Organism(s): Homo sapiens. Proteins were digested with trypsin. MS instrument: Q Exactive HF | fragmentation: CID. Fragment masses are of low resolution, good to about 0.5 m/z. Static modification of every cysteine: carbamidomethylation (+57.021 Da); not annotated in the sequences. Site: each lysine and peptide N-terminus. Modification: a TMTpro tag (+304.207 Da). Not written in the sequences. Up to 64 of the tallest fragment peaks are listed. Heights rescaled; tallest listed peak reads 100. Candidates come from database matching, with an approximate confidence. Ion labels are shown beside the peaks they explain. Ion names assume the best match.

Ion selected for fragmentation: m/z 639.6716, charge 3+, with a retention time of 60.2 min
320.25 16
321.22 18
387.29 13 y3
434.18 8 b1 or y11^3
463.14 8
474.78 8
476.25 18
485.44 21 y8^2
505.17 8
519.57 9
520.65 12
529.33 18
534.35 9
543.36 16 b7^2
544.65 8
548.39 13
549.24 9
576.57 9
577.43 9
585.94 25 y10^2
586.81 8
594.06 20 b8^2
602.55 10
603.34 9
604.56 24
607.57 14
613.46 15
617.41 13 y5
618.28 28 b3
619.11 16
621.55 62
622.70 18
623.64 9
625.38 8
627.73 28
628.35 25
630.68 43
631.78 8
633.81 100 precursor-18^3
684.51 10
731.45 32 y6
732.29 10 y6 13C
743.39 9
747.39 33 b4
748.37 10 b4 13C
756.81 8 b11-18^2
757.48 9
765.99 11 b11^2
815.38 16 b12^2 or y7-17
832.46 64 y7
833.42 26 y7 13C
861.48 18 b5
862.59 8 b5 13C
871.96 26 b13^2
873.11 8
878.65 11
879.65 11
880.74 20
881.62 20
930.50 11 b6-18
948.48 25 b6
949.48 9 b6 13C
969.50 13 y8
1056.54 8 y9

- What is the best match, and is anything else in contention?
  EALENSHTNTEVLR, 99%